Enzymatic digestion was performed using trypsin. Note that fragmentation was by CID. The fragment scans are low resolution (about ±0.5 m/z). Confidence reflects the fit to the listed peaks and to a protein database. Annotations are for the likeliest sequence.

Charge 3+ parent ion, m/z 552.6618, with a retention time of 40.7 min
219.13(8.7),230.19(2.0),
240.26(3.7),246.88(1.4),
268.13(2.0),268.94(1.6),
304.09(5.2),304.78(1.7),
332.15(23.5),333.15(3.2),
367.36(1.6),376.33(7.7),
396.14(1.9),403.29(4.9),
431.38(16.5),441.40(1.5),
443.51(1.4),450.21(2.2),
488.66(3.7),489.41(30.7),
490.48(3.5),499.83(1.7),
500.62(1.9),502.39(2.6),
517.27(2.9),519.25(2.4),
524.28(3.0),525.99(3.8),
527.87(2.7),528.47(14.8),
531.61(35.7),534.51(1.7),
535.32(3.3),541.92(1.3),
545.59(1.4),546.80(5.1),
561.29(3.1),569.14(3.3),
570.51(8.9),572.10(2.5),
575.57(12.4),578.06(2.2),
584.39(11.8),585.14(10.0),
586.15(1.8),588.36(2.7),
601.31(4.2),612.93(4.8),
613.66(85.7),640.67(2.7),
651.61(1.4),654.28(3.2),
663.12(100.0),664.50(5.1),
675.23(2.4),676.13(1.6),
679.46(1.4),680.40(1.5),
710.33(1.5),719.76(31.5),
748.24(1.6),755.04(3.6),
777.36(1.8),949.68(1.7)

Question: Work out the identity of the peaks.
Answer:
376.33  y1 +K(+229.16)
489.41  y2 +L
588.36  y3 +V
528.47  y8^2+
613.66  y10^2+ +GL
663.12  y11^2+ +V
719.76  y12^2+ +L
755.04  y13^2+ +A
219.13  b2 +M(+15.99)A
332.15  b3 +L
431.38  b4 +V
601.31  b6 +GL
584.39  b12^2+
570.51  y3-H2O
575.57  b12-H2O^2+
490.48  y2 M+1

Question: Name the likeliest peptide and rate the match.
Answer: M(+15.99)ALVGLGVSHSVLK(+229.16)
Confidence: secure
Alternatives: -

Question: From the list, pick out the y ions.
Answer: y1, y2, y3, y8, y10, y11, y12 and y13.

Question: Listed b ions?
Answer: b2, b3, b4, b6 and b12.

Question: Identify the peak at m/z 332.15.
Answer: At m/z 332.15 the ion is b3, which denotes the first 3 residues (MAL), charge 1+.